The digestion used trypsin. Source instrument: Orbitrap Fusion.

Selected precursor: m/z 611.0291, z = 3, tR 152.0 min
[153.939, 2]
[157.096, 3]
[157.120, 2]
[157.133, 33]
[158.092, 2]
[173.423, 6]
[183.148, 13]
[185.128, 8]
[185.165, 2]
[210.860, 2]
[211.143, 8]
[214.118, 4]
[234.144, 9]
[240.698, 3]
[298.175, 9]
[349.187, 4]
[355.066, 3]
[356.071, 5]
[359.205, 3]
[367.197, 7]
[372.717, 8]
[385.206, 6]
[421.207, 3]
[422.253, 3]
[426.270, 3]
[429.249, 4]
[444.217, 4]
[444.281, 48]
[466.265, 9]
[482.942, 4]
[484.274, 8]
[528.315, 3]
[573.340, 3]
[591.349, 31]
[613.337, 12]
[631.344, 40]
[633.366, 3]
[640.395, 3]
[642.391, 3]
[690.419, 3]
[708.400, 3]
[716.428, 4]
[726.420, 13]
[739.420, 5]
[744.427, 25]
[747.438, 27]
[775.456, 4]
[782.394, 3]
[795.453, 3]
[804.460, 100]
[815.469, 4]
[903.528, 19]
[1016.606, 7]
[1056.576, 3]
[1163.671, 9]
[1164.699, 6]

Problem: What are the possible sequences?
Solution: AIPISSVFLVGGVFPISK (confidence 99%)

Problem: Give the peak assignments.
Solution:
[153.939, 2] [?]
[157.096, 3] [internal VG]
[157.120, 2] [?]
[157.133, 33] [a2]
[158.092, 2] [?]
[173.423, 6] [?]
[183.148, 13] [internal IP-CO]
[185.128, 8] [b2]
[185.165, 2] [?]
[210.860, 2] [?]
[211.143, 8] [internal IP]
[214.118, 4] [internal VGG]
[234.144, 9] [y2]
[240.698, 3] [?]
[298.175, 9] [internal PIS]
[349.187, 4] [?]
[355.066, 3] [?]
[356.071, 5] [?]
[359.205, 3] [?]
[367.197, 7] [?]
[372.717, 8] [?]
[385.206, 6] [internal PISS]
[421.207, 3] [internal SSVF]
[422.253, 3] [?]
[426.270, 3] [y4-H2O]
[429.249, 4] [?]
[444.217, 4] [?]
[444.281, 48] [y4]
[466.265, 9] [?]
[482.942, 4] [?]
[484.274, 8] [internal PISSV]
[528.315, 3] [?]
[573.340, 3] [y5-H2O]
[591.349, 31] [y5]
[613.337, 12] [?]
[631.344, 40] [internal PISSVF]
[633.366, 3] [?]
[640.395, 3] [?]
[642.391, 3] [?]
[690.419, 3] [y6]
[708.400, 3] [?]
[716.428, 4] [?]
[726.420, 13] [?]
[739.420, 5] [?]
[744.427, 25] [?]
[747.438, 27] [y7]
[775.456, 4] [y15++]
[782.394, 3] [?]
[795.453, 3] [?]
[804.460, 100] [y8]
[815.469, 4] [b8]
[903.528, 19] [y9]
[1016.606, 7] [y10]
[1056.576, 3] [?]
[1163.671, 9] [y11]
[1164.699, 6] [?]